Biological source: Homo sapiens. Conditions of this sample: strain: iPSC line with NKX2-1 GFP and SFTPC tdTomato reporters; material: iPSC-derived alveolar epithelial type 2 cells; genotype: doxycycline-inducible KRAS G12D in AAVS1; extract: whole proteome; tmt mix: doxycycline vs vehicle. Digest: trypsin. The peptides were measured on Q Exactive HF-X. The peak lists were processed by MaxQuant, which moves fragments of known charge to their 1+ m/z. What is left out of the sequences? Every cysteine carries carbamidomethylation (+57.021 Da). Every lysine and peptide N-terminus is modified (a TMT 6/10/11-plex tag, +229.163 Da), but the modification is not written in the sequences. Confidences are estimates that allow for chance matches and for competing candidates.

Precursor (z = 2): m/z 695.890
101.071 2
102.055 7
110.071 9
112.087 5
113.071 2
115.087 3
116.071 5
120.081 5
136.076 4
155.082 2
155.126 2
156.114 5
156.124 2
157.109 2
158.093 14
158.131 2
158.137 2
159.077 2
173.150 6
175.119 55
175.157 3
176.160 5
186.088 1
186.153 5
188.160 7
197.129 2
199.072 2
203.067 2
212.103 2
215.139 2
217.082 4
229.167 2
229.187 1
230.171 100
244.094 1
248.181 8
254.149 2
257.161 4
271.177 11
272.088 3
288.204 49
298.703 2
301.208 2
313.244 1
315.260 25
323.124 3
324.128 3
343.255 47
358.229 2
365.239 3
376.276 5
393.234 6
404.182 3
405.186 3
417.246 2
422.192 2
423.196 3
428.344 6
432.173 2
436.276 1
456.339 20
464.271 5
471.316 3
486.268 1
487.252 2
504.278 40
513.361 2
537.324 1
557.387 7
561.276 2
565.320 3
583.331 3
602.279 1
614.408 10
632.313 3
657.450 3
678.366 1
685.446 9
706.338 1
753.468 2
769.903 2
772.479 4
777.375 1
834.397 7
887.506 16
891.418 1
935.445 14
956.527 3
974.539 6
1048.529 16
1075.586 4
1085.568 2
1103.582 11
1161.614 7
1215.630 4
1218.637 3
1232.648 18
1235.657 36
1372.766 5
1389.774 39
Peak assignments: [(102.055, "E immonium"), (112.087, "R-NH3 immonium"), (157.109, "y(1)-H2O"), (158.093, "y(1)-NH3"), (159.077, "int(TG)"), (175.119, "y(1)"), (197.129, "int(IT-H2O)"), (199.072, "int(SE-H2O)"), (203.067, "int(SD)"), (215.139, "int(IT)"), (217.082, "int(SE)"), (230.171, "cleaved tag"), (271.177, "y(2)-NH3"), (288.204, "y(2)"), (315.260, "a(1)"), (343.255, "b(1)"), (417.246, "y(3)"), (428.344, "a(2)"), (456.339, "b(2)"), (486.268, "y(4)-H2O"), (487.252, "y(4)-NH3"), (504.278, "y(4)"), (557.387, "b(3)"), (602.279, "y(5)-NH3"), (614.408, "b(4)"), (657.450, "a(5)"), (685.446, "b(5)"), (706.338, "y(6)"), (772.479, "b(6)"), (777.375, "y(7)"), (834.397, "y(8)"), (887.506, "b(7)"), (935.445, "y(9)"), (956.527, "b(8)-H2O"), (974.539, "b(8)"), (1048.529, "y(10)"), (1075.586, "a(9)"), (1085.568, "b(9)-H2O"), (1103.582, "b(9)")]
Peptide: LITGASDSELR
Conf.: 0.99
Lower-ranked matches: -
Theoretical neutral mass: 1389.7666 Da; Cleavages seen: 10 of 10; From protein: WD repeat-containing protein 3 (WDR3, Q9UNX4); Position in protein: 206-216; Neutral mass: 1389.765 Da; Residues whose order the peaks leave open: none